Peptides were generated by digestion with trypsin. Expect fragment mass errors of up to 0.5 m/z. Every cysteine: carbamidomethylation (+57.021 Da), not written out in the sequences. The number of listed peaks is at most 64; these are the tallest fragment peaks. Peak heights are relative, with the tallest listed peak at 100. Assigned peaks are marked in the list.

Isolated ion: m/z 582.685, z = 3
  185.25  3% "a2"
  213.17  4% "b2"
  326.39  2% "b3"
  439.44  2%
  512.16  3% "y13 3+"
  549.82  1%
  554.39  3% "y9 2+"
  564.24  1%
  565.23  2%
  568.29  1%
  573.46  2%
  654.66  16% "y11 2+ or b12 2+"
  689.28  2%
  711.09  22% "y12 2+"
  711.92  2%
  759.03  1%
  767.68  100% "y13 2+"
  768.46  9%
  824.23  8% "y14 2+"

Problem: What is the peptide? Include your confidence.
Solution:
1. VLLLEAVINTIKEYK (0.99)

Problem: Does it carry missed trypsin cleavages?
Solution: 1, namely after K12.